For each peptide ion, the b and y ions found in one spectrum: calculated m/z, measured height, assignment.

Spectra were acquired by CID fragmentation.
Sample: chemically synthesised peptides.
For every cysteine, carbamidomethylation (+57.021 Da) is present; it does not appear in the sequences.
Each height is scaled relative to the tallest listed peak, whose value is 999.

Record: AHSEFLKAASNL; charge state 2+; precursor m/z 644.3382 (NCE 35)
209.1033 <276> b2
246.1448 <69> y2
296.1353 <69> b3
333.1768 <86> y3
343.1689 <34> b6++
404.2140 <34> y4
407.2163 <52> b7++
425.1779 <86> b4
432.2529 <17> y8++
442.7349 <121> b8++
475.2511 <103> y5
478.2534 <52> b9++
496.7742 <34> y9++
521.7695 <121> b10++
540.2902 <34> y10++
572.2463 <172> b5
578.7909 <465> b11++
603.3461 <224> y6
608.8196 <310> y11++
685.3304 <362> b6
716.4301 <172> y7
813.4254 <155> b7
863.4985 <190> y8
884.4625 <86> b8
955.4996 <344> b9
992.5411 <258> y9
1042.5316 <155> b10
1079.5731 <999> y10
1156.5746 <52> b11

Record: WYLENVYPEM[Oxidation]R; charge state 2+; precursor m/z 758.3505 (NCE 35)
322.1544 <120> y2
350.1499 <100> b2
451.1969 <20> y3
463.2340 <50> b3
548.2497 <999> y4
583.7792 <30> y9++
592.2766 <70> b4
665.3108 <20> y10++
706.3195 <50> b5
711.3130 <819> y5
805.3879 <270> b6
810.3815 <120> y6
924.4244 <200> y7
968.4512 <360> b7
1053.4669 <180> y8
1065.5040 <10> b8
1166.5510 <230> y9
1194.5466 <20> b9
1329.6144 <10> y10
1341.5820 <20> b10

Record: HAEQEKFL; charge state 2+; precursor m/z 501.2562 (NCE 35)
209.1033 <170> b2
233.6059 <30> b4++
279.1703 <360> y2
298.1272 <10> b5++
338.1459 <40> b3
362.1747 <40> b6++
407.2653 <60> y3
435.7089 <999> b7++
466.2045 <110> b4
536.3079 <20> y4
595.2471 <300> b5
664.3665 <40> y5
723.3420 <629> b6
793.4091 <140> y6
864.4462 <90> y7
870.4105 <10> b7

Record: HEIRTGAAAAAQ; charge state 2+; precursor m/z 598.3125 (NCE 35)
218.1135 <60> y2
267.1088 <70> b2
289.1506 <30> y3
360.1878 <30> y4
380.1928 <20> b3
418.7223 <50> b8++
431.2249 <20> y5
454.2408 <280> b9++
489.7594 <979> b10++
502.2620 <10> y6
525.2780 <999> b11++
529.7831 <20> y11++
536.2939 <40> b4
559.2834 <20> y7
637.3416 <10> b5
660.3311 <20> y8
694.3631 <20> b6
765.4002 <70> b7
816.4323 <70> y9
836.4373 <90> b8
907.4744 <180> b9
929.5163 <210> y10
978.5115 <220> b10
1049.5487 <350> b11
1058.5588 <80> y11

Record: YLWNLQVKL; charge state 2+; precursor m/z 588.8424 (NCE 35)
260.1969 <220> y2
277.1547 <170> b2
359.2653 <80> y3
450.7687 <100> y7++
463.2340 <90> b3
487.3239 <100> y4
507.3108 <30> y8++
523.2951 <200> b8++
577.2769 <50> b4
600.4079 <80> y5
690.3610 <110> b5
714.4509 <180> y6
818.4196 <110> b6
900.5302 <999> y7
917.4880 <400> b7
1013.6143 <20> y8
1045.5829 <40> b8

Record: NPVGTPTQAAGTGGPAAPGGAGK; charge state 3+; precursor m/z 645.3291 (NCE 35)
363.2007 <646> y9++
391.7114 <176> y10++
420.2221 <59> y11++
470.7460 <59> y12++
486.2671 <999> y6
499.2567 <176> y13++
557.3042 <294> y7
570.2938 <59> y15++
628.3413 <294> y8
634.3231 <588> y16++
725.3940 <940> y9
782.4155 <529> y10
839.4370 <411> y11
997.5061 <118> y13
1209.5858 <59> b14

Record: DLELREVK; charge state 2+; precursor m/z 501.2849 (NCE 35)
147.1128 <40> y1
229.1183 <110> b2
246.1812 <480> y2
322.7081 <40> y5++
358.1609 <50> b3
375.2238 <10> y3
378.6980 <60> b6++
387.2294 <120> y6++
428.2322 <20> b7++
443.7715 <999> y7++
471.2449 <20> b4
531.3250 <70> y4
627.3461 <60> b5
644.4090 <210> y5
756.3887 <999> b6
773.4516 <220> y6
855.4570 <370> b7

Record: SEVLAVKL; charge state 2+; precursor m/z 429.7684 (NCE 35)
132.1019 <140> y1
217.0819 <689> b2
260.1969 <649> y2
316.1503 <579> b3
321.7311 <70> y6++
359.2653 <200> y3
364.2211 <629> b7++
386.2524 <20> y7++
500.2715 <220> b5
543.3865 <719> y5
599.3399 <899> b6
642.4549 <999> y6
727.4349 <490> b7

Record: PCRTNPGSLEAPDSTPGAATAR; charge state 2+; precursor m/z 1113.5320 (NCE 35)
414.1918 <10> b3
629.2824 <60> b5
643.3522 <80> y7
726.3351 <20> b6
744.3999 <30> y8
783.3566 <20> b7
831.4319 <999> y9
946.4589 <30> y10
983.4727 <50> b9
984.9903 <50> y20++
990.9576 <10> b20++
1026.4762 <20> b21++
1043.5116 <110> y11
1065.0056 <40> y21++
1183.5525 <70> b11
1243.5913 <20> y13
1356.6754 <30> y14
1395.6321 <929> b13
1443.7074 <20> y15
1482.6642 <10> b14
1500.7289 <30> y16
1583.7118 <20> b15
1597.7816 <90> y17
1711.8246 <10> y18
1812.8722 <30> y19
1879.8604 <20> b19

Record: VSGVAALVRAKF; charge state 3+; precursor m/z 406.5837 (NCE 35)
187.1077 <80> b2
343.1976 <10> b4
438.2767 <120> y8++
487.8109 <20> y9++
516.3217 <999> y10++
526.8324 <10> b11++
559.8376 <360> y11++

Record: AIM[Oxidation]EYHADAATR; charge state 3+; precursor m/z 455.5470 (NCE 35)
185.1284 <40> b2
332.1638 <20> b3
371.1855 <20> y7++
418.2408 <10> y4
517.2385 <50> y9++
590.7562 <999> y10++
604.3049 <20> y6
647.2982 <10> y11++